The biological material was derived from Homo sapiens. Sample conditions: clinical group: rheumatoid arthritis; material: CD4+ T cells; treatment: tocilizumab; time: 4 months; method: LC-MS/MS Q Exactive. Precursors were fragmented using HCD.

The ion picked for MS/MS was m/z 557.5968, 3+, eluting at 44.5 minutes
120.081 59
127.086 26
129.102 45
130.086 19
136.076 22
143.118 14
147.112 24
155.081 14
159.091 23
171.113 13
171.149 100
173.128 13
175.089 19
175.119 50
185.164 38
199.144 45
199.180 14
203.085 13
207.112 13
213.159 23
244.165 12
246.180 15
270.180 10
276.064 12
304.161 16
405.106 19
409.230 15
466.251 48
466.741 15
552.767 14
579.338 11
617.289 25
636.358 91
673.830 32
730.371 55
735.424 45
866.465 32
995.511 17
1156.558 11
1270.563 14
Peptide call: VVAMDC[Carbamidomethyl]EMVGLGPHR
P(correct): 0.99
Modifications: carbamidomethylation on C6; Precursor error: -3.2 ppm; Matched intensity: 55%; From protein: Interferon-stimulated gene 20 kDa protein (ISG20, Q96AZ6); Protein's organism: Homo sapiens; Stretches of unproven order: D5-C6, P13-H14
Ion assignments:
- 127.086: int GP-CO
- 143.118: int VA-CO
- 155.081: int GP
- 171.113: int VA
- 171.149: a2
- 175.089: int AM-CO
- 175.119: y1
- 199.144: b2
- 203.085: int AM
- 270.180: b3
- 276.064: int DC[Carbamidomethyl]
- 405.106: int DC[Carbamidomethyl]E
- 409.230: y3
- 466.251: y4
- 579.338: y5
- 636.358: y6
- 735.424: y7
- 866.465: y8
- 995.511: y9
- 1270.563: y11